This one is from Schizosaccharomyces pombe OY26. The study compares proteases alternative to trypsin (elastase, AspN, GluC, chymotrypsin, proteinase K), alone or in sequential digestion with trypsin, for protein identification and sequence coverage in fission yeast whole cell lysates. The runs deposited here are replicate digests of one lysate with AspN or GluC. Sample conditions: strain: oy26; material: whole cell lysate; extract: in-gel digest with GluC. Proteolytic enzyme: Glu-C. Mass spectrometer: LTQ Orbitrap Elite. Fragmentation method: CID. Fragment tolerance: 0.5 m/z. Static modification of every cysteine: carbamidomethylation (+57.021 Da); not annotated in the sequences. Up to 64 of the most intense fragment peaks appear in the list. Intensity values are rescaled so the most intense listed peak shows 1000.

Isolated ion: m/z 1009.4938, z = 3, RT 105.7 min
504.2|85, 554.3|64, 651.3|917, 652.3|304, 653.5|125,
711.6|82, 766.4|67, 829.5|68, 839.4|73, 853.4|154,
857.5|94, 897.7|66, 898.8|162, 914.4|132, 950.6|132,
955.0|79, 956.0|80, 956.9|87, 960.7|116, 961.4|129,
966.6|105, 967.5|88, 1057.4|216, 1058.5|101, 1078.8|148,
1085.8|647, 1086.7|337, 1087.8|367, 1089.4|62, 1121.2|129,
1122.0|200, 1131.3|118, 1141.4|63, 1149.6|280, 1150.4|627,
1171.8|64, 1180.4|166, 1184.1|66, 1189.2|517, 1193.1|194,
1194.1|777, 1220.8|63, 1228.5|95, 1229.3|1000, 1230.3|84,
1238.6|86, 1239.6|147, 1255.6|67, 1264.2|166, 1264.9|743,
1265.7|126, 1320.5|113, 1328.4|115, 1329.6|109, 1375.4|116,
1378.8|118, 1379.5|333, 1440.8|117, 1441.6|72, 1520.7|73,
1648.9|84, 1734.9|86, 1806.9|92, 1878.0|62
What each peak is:
mz,ion
651.3,y5
766.4,y6 +D
853.4,y7 +S
966.6,y8 +L
1238.6,y11 +GSQ
955.0,y17²⁺
1057.4,y19²⁺ +GF
1085.8,y20²⁺ +G
1121.2,y21²⁺ +A
1149.6,y22²⁺ +G
1193.1,y23²⁺ +S
1264.2,y25²⁺ +AA
1328.4,y26²⁺ +Q
1378.8,y27²⁺ +T
857.5,b10
914.4,b11 +G
1087.8,b23²⁺
1131.3,b24²⁺ +S
960.7,b29³⁺
1184.1,y23-H2O²⁺
839.4,b10-H2O
1078.8,b23-H2O²⁺
1122.0,b24-H2O²⁺
652.3,y5 isotope
Leading candidate: AAQTQAASGAGGFNPFAKLGSQLSDPKFME
ID confidence: near certain, 99%
PTMs: none
Calculated monoisotopic mass: 3025.4604 Da
Precursor mass error: -0.3 ppm
Taxon: Schizosaccharomyces pombe
Measured neutral mass: 3025.460 Da
Order not fixed by the main ion series: A1-Q3, G12-F13, N14-L19, G20-Q22, P26-M29